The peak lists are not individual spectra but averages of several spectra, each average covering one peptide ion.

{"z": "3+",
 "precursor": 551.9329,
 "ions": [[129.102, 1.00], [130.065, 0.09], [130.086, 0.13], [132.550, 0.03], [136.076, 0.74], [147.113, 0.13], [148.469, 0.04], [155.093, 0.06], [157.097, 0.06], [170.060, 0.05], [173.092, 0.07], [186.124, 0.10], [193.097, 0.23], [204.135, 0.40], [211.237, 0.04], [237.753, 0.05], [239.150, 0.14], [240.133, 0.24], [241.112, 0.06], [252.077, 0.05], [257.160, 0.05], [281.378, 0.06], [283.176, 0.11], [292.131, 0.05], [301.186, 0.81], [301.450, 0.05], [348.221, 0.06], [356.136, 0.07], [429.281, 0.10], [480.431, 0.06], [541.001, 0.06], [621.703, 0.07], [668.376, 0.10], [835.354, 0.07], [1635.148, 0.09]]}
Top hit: VGYM(ox)HW(ox)YQQKPGK 50%; alternatively VGYM(ox)H(ox)WYQQKPGK 30%; alternatively VGYMH(ox)W(ox)YQQKPGK 10%
Same sequence; the site is what is uncertain.
Assignments for the leading candidate:
a2	129.10
y3	301.19
imm Y	136.08
y2	204.14
y1	147.11
y1-NH3	130.09
y3-H2O	283.18
y2-H2O	186.12
y4	429.28
y6-NH3	668.38
b2	157.10
internal-QK	257.16
internal-YQ	292.13

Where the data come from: Tandem mass spectra were obtained by HCD.